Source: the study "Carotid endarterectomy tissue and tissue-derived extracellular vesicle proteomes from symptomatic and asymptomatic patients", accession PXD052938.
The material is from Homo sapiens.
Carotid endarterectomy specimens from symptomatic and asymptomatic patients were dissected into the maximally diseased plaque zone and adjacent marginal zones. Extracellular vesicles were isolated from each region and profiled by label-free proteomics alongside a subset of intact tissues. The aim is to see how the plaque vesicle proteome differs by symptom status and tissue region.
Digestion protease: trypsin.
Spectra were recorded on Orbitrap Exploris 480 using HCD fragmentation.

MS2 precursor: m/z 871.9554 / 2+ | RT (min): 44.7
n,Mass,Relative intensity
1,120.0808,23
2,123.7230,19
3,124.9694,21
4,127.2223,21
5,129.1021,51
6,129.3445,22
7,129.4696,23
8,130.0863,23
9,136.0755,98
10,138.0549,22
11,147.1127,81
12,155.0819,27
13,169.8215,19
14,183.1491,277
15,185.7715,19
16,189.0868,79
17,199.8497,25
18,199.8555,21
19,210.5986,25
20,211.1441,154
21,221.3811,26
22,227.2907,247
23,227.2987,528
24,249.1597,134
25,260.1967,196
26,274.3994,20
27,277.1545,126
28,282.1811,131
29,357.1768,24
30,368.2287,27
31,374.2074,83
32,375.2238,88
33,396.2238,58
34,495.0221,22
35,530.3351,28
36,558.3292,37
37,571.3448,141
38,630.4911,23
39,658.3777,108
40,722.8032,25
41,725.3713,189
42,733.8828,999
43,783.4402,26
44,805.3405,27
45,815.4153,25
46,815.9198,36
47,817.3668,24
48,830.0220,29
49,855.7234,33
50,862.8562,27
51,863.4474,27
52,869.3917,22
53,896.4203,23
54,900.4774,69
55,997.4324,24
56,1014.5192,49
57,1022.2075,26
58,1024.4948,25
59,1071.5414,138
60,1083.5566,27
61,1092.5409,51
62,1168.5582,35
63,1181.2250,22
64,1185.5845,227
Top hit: LYPIANGNNQSPVDIK
Match probability: 99%
Other candidates: -
Theoretical neutral mass: 1741.8999 Da
Matched intensity: 68%
Bonds covered: 12 of 15
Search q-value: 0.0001
Protein match: Carbonic anhydrase 1 (CA1, P00915)
Position in protein: 20-35
Order not shown by the fragments: I4-A5, N9-Q10, P12-V13
Labelled peaks: 733.88 y14^2, 183.15 internal PI-CO, 1185.58 y11, 260.20 y2, 725.37 y14-NH3^2, 211.14 internal PI, 571.34 y5, 1071.54 y10, 249.16 a2, 282.18 internal PIA, 277.15 b2, 658.38 y6, 136.08 imm Y, 375.22 y3, 374.21 b3, 147.11 y1, 900.48 y8, 396.22 internal PIAN, 129.10 y1-H2O, 1014.52 y9, 558.33 b5, 815.92 y15^2+i, 1168.56 y11-NH3, 530.34 a5, 863.45 p-NH3^2, 815.42 y15^2, 130.09 y1-NH3